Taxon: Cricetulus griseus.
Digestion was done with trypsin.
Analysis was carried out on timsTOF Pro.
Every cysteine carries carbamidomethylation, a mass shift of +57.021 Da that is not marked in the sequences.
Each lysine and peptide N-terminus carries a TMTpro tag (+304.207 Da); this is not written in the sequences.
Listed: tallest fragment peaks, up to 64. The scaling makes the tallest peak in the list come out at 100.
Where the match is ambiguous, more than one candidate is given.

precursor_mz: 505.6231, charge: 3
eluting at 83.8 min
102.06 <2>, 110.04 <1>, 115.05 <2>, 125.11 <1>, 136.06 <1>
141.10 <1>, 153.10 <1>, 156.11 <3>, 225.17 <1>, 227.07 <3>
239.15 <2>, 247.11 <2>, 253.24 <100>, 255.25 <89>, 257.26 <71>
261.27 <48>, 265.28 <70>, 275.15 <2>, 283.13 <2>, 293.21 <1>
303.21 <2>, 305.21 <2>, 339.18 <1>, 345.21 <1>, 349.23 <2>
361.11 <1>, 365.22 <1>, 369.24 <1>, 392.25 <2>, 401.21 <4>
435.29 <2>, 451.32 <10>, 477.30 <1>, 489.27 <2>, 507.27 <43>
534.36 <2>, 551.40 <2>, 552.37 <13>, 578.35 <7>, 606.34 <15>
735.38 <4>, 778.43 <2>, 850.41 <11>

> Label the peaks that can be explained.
[(451.32, "y1"), (552.37, "y2"), (392.25, "b1"), (507.27, "b2"), (606.34, "b3"), (735.38, "b4"), (850.41, "b5"), (534.36, "y2-18"), (578.35, "a3"), (102.06, "E immonium"), (305.21, "intact tag")]

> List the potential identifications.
{"SDVEDLTK": "99%"}

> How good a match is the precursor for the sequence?
The error is -0.7 ppm relative to the theoretical m/z of 505.6234.

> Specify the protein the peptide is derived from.
Legumain (Lgmn, G3I1H5), residues 246 to 253.

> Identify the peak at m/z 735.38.
The annotation at m/z 735.38 is b4, which stands for the first 4 residues (SDVE), charge 1+.